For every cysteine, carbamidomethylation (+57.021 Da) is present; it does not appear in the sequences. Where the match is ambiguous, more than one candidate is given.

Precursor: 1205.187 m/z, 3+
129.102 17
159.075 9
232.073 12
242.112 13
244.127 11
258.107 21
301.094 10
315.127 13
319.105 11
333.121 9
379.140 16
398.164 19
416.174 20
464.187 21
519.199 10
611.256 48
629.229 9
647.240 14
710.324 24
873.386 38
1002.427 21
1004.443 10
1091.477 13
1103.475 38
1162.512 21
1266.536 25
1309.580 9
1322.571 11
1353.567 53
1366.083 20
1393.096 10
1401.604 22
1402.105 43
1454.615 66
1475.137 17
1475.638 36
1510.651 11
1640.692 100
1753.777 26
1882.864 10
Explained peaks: y3 (464.187), y4 (611.256), y5 (710.324), y6 (873.386), y7 (1002.427), y8 (1103.475), y9 (1266.536), y10 (1353.567), y11 (1454.615), y12 (1640.692), y13 (1753.777), y21^2 (1322.571), y22^2 (1366.083), y23^2 (1401.604), y24^2 (1475.137), y25^2 (1510.651), y18-NH3^2 (1162.512), y23-NH3^2 (1393.096), b3-H2O (258.107), b4-H2O (315.127), b5-H2O (416.174), b7-H2O (647.240), int TG (159.075), int CA (232.073), int DK (244.127), int GTC-H2O (301.094), int GTC (319.105), int TCA (333.121), int CAF (379.140), y23^2 isotope (1402.105), y24^2 isotope (1475.638)
Possible identities: {"SSTGTCAFASSTDQSEDKIWTSYTEYVFCRE": "high, 99%"}
Molecular formula: C154H225N39O58S2 | Theoretical neutral mass: 3612.5297 Da | Intensity explained: 88% | Cleavages seen: 16 of 30 | Protein: BTB/POZ domain-containing protein KCTD12 (KCTD12, Q96CX2) | Position in protein: 295-325 | Species: Homo sapiens | Precursor neutral mass: 3612.539 Da | Residues whose order the peaks leave open: S1-C6, S11-K18, C29-E31

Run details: Species of origin: Homo sapiens. Sample details: clinical group: histologically normal; time: fetal; material: heart; extract: basic reversed-phase peptide fractionation; method: basic reversed-phase fractionation, LTQ Orbitrap Elite; fraction: 06. The method of fragmentation was HCD.